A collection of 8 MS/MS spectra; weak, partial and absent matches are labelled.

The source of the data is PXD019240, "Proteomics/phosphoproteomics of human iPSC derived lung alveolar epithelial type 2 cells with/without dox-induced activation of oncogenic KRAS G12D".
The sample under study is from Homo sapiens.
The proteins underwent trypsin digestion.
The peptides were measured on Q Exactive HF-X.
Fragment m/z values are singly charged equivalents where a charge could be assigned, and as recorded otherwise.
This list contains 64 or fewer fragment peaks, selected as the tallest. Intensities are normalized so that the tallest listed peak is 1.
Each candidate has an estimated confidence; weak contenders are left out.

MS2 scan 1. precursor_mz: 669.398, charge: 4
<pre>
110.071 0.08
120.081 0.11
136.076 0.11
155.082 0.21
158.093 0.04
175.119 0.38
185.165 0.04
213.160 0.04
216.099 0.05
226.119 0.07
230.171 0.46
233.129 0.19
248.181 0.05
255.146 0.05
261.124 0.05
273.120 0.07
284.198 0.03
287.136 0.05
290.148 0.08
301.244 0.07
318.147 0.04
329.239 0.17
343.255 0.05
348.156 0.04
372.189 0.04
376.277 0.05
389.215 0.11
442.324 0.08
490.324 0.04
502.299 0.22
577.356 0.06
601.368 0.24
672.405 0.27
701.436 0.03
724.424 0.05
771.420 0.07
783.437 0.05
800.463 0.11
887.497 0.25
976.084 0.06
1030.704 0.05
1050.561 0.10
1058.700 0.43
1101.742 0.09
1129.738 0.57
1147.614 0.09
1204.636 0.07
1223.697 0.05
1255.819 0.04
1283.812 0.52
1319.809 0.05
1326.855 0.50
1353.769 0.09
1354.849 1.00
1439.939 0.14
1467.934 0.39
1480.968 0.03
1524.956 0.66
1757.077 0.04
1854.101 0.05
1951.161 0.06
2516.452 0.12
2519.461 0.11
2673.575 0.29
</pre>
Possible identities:
1. [TMT6plex]-LFSFPAAK[TMT6plex]PK[TMT6plex]EPTMVAPR (strong)
Protein: Inverted formin-2 (INF2, Q27J81)
Position in protein: 605-622
Observed mass: 2673.563 Da
Order not fixed by the main ion series: A6-E11, P12-P17
Marked peaks:
- 120.081: F immonium
- 158.093: y1-NH3
- 175.119: y1
- 230.171: intact tag
- 255.146: y2-NH3
- 343.255: b1
- 490.324: b2
- 577.356: b3
- 724.424: b4
- 771.420: y7
- 976.084: y14++
- 1854.101: y13
- 1951.161: y14

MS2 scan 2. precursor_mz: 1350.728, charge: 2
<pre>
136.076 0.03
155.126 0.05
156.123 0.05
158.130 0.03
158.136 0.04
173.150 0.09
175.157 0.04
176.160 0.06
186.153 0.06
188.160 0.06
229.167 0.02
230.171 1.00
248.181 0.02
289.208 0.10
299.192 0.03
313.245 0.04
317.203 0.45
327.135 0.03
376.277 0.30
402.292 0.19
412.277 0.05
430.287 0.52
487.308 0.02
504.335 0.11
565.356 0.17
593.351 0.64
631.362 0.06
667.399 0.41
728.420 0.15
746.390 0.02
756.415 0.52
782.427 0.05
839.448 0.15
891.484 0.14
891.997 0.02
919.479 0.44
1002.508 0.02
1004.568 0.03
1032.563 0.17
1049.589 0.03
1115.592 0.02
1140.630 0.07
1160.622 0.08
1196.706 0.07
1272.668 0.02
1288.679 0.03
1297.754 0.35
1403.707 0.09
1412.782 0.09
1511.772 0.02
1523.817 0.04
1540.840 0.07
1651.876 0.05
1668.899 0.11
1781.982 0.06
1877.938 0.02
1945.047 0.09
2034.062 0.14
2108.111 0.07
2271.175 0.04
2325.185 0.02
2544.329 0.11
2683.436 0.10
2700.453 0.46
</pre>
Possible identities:
1. [TMT6plex]-SLYYYIQQDTK[TMT6plex]GDYQK[TMT6plex] (very strong)
Observed mass: 2699.441 Da
Order not fixed by the main ion series: none
Marked peaks:
- 136.076: Y immonium
- 230.171: intact tag
- 289.208: a1
- 317.203: b1
- 327.135: YY internal
- 376.277: y1
- 402.292: a2
- 412.277: b2-H2O
- 430.287: b2
- 487.308: y2-NH3
- 504.335: y2
- 565.356: a3
- 593.351: b3
- 631.362: DTK[TMT6plex]G internal
- 667.399: y3
- 728.420: a4
- 756.415: b4
- 782.427: y4
- 839.448: y5
- 891.484: a5
- 919.479: b5
- 1004.568: a6
- 1032.563: b6
- 1160.622: b7
- 1196.706: y6
- 1288.679: b8
- 1297.754: y7
- 1403.707: b9
- 1412.782: y8
- 1523.817: y9-NH3
- 1540.840: y9
- 1651.876: y10-NH3
- 1668.899: y10
- 1781.982: y11
- 1945.047: y12
- 2034.062: b13
- 2108.111: y13
- 2271.175: y14
- 2325.185: b15
- 2700.453: prec

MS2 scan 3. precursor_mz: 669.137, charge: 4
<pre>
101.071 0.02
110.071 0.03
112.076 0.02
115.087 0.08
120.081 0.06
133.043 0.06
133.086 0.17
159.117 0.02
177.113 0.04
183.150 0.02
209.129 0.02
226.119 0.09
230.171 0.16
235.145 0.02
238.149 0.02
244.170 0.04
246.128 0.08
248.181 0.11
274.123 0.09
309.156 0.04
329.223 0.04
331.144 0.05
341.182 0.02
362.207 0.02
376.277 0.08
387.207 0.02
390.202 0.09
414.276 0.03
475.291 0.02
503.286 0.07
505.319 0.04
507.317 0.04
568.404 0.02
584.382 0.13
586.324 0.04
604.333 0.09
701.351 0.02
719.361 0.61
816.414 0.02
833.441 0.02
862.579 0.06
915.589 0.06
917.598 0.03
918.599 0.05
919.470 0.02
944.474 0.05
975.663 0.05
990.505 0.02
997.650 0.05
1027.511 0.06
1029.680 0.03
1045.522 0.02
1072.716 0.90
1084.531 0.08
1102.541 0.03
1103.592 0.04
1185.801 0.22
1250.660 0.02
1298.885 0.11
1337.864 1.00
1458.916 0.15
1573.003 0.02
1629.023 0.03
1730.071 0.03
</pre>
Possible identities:
1. [TMT6plex]-C[Carbamidomethyl]ITDPQTGLC[Carbamidomethyl]LLPLK[TMT6plex]EK[TMT6plex] (very strong)
Protein: Plectin (PLEC, Q15149)
Position in protein: 4245-4261
Observed mass: 2672.519 Da
Order not fixed by the main ion series: none
Marked peaks:
- 101.071: Q immonium
- 133.043: C(cam) immonium
- 226.119: PQ internal
- 230.171: intact tag
- 246.128: LC[Carbamidomethyl]-CO internal
- 274.123: LC[Carbamidomethyl] internal
- 331.144: GLC[Carbamidomethyl] internal
- 362.207: a1
- 376.277: y1
- 387.207: LC[Carbamidomethyl]L internal
- 390.202: b1
- 475.291: a2
- 503.286: b2
- 505.319: y2
- 568.404: PLK[TMT6plex] internal
- 586.324: b3-H2O
- 604.333: b3
- 701.351: b4-H2O
- 719.361: b4
- 816.414: b5
- 862.579: y3
- 944.474: b6
- 975.663: y4
- 1027.511: b7-H2O
- 1045.522: b7
- 1072.716: y5
- 1084.531: b8-H2O
- 1102.541: b8
- 1185.801: y6
- 1298.885: y7
- 1458.916: y8
- 1629.023: y10
- 1730.071: y11

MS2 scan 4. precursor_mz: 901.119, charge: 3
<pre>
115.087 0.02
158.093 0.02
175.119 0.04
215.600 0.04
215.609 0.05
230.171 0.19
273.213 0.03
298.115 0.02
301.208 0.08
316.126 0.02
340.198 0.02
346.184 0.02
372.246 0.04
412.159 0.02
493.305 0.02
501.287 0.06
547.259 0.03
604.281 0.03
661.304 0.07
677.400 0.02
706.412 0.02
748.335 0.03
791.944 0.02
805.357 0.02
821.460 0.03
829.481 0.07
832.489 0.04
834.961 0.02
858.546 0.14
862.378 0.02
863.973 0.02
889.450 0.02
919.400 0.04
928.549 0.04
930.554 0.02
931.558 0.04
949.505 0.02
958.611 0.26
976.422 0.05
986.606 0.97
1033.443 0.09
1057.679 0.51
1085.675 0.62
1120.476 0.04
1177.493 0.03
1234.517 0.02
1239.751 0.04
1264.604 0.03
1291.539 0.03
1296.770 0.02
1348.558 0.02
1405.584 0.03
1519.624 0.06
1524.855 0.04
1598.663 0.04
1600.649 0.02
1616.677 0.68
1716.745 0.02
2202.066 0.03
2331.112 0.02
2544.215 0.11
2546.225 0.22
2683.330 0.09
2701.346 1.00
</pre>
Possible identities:
1. [TMT6plex]-AAEK[TMT6plex]QVPGGGGGGGSGGGGGSGGGGSGGGR (very strong)
Protein: Signal recognition particle subunit SRP68 (SRP68, Q9UHB9)
Position in protein: 2-31
Observed mass: 2700.335 Da
Order not fixed by the main ion series: G24-S26
Marked peaks:
- 158.093: y1-NH3
- 175.119: y1
- 230.171: intact tag
- 273.213: a1
- 301.208: b1
- 346.184: y4
- 372.246: b2
- 501.287: b3
- 547.259: y7
- 604.281: y8
- 661.304: y9
- 677.400: b10++
- 748.335: y10
- 805.357: y11
- 834.961: b15++
- 858.546: b4
- 862.378: y12
- 919.400: y13
- 958.611: a5
- 976.422: y14
- 986.606: b5
- 1033.443: y15
- 1057.679: a6
- 1085.675: b6
- 1120.476: y16
- 1177.493: y17
- 1234.517: y18
- 1239.751: b8
- 1291.539: y19
- 1296.770: b9
- 1348.558: y20
- 1405.584: y21
- 1519.624: y23
- 1524.855: b13
- 1598.663: y24-H2O
- 1616.677: y24
- 2701.346: prec

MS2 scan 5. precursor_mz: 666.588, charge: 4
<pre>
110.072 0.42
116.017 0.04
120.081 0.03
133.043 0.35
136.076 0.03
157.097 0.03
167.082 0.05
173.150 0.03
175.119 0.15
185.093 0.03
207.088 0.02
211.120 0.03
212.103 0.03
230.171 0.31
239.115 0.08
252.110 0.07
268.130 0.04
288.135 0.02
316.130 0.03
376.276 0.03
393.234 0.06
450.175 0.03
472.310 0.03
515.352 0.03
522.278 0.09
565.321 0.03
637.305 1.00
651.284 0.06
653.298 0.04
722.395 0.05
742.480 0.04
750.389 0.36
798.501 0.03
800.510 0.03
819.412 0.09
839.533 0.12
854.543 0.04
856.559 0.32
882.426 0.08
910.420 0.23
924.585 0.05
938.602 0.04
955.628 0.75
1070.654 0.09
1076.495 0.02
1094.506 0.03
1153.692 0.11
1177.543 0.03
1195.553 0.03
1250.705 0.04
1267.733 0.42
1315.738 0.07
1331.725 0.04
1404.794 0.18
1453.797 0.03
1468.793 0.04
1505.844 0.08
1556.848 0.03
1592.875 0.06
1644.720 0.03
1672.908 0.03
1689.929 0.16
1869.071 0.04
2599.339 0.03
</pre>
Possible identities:
1. [TMT6plex]-YEDIC[Carbamidomethyl]PSTHNM[Oxidation]DVPNIK[TMT6plex]R (very strong)
Observed mass: 2662.323 Da
Order not fixed by the main ion series: P6-S7, N10-M11, P14-K17
Marked peaks:
- 110.072: H immonium
- 133.043: C(cam) immonium
- 136.076: Y immonium
- 157.097: PS-CO internal
- 167.082: PS-H2O internal
- 175.119: y1
- 185.093: PS internal
- 211.120: TH-CO internal
- 212.103: PN internal
- 230.171: intact tag
- 239.115: TH internal
- 252.110: HN internal
- 393.234: b1
- 515.352: y2-NH3
- 522.278: b2
- 637.305: b3
- 722.395: a4
- 742.480: y4-NH3
- 750.389: b4
- 839.533: y5-NH3
- 856.559: y5
- 882.426: a5
- 910.420: b5
- 938.602: y6-NH3
- 955.628: y6
- 1070.654: y7
- 1076.495: b7-H2O
- 1094.506: b7
- 1153.692: y8-CH4SO
- 1177.543: b8-H2O
- 1195.553: b8
- 1267.733: y9-CH4SO
- 1331.725: y9
- 1404.794: y10-CH4SO
- 1468.793: y10
- 1505.844: y11-CH4SO
- 1592.875: y12-CH4SO
- 1644.720: b12-CH4SO
- 1689.929: y13-CH4SO

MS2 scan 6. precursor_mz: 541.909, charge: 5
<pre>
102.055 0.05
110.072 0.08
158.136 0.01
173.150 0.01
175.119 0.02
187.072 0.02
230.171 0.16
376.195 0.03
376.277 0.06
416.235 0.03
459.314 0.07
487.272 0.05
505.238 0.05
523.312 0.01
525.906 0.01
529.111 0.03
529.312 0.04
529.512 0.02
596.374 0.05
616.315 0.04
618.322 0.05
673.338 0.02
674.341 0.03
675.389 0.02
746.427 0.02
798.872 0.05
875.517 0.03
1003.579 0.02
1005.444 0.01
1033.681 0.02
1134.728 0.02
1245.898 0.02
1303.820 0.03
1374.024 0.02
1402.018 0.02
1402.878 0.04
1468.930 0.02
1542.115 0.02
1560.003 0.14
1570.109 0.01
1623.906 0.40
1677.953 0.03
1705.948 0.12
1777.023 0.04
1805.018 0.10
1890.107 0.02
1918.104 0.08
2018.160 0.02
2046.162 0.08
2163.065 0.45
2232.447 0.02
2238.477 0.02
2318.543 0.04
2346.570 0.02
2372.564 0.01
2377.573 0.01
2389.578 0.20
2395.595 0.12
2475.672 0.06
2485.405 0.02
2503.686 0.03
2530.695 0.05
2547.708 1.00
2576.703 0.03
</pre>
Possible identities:
1. [TMT6plex]-QC[Carbamidomethyl]K[TMT6plex]QC[Carbamidomethyl]ANK[TMT6plex]VLQHM[Oxidation]K[TMT6plex] (strong)
Protein: Leucine-rich repeat-containing protein 59 (LRRC59, Q96AG4)
Position in protein: 136-149
Observed mass: 2704.509 Da
Order not fixed by the main ion series: Q1-K3, C5-K8
Marked peaks:
- 110.072: H immonium
- 230.171: intact tag
- 376.277: y1
- 459.314: y2-CH4SO
- 523.312: y2
- 529.111: prec-CH4SO^5
- 529.312: prec-CH4SO^5 iso1
- 529.512: prec-CH4SO^5 iso2
- 596.374: y3-CH4SO
- 875.517: b3
- 1003.579: b4
- 1677.953: a8
- 1705.948: b8
- 1777.023: a9
- 1805.018: b9
- 1890.107: a10
- 1918.104: b10
- 2018.160: a11
- 2046.162: b11

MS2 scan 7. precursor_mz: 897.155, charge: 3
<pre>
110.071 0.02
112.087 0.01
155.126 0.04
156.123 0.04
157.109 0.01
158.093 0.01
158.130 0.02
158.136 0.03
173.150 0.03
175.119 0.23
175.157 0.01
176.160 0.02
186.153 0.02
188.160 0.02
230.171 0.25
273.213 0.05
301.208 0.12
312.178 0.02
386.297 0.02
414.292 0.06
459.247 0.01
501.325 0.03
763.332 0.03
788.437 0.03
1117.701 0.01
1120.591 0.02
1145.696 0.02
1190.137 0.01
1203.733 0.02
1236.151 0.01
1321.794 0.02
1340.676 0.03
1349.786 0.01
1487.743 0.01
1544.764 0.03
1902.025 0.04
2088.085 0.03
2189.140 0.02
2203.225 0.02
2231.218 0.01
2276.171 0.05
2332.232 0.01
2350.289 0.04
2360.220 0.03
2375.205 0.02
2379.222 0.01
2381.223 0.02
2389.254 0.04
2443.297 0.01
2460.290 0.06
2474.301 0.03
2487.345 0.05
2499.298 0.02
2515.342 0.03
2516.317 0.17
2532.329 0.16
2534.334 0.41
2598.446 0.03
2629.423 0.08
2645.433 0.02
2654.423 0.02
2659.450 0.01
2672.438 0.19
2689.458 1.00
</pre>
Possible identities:
1. [TMT6plex]-ALSTGEK[TMT6plex]GFGYK[TMT6plex]GSC[Carbamidomethyl]FHR (very strong)
Protein: Peptidyl-prolyl cis-trans isomerase A (PPIA, P62937)
Position in protein: 38-55
Observed mass: 2688.443 Da
Order not fixed by the main ion series: G5-E6, G10-Y11, G13-C15
Marked peaks:
- 110.071: H immonium
- 112.087: R-NH3 immonium
- 157.109: y1-H2O
- 158.093: y1-NH3
- 175.119: y1
- 230.171: intact tag
- 273.213: a1
- 301.208: b1
- 312.178: y2
- 386.297: a2
- 414.292: b2
- 459.247: y3
- 501.325: b3
- 763.332: y6
- 788.437: b6
- 1117.701: a7
- 1120.591: y7
- 1145.696: b7
- 1321.794: a9
- 1340.676: y9
- 1349.786: b9
- 1487.743: y10
- 1544.764: y11
- 1902.025: y12
- 2088.085: y14
- 2189.140: y15
- 2203.225: a15
- 2231.218: b15
- 2276.171: y16
- 2389.254: y17
- 2487.345: a17
- 2515.342: b17
- 2689.458: prec

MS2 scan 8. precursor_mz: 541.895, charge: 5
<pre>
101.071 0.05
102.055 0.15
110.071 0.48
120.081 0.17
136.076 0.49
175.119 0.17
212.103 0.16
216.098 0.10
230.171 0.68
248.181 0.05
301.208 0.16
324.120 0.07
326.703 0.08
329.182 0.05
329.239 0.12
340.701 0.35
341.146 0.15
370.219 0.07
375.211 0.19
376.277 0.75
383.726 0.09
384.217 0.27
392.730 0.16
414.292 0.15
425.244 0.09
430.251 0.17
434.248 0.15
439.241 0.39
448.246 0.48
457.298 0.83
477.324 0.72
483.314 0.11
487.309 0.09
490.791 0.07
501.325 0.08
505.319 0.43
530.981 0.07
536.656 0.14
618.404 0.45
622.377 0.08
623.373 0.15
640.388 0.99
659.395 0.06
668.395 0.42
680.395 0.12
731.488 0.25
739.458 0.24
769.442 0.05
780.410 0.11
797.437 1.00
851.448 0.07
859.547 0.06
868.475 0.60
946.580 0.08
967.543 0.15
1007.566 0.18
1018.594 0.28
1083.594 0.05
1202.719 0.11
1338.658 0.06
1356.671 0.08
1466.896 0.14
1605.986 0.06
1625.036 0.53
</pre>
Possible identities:
1. [TMT6plex]-VQLT[Phospho]PLAARWGPGPGGAGGAPRPGR (very weak)
2. [TMT6plex]-M[Oxidation]EK[TMT6plex]AHPEPGTWDSFLEK[TMT6plex] (very weak)
Another sequence also explains some of the peaks.
Observed mass: 2704.439 Da
Marked peaks, assuming the first:
- 101.071: Q immonium
- 175.119: y1
- 230.171: intact tag
- 329.239: b1
- 384.217: y8++
- 448.246: y10++
- 457.298: b2
- 868.475: b14-H2O++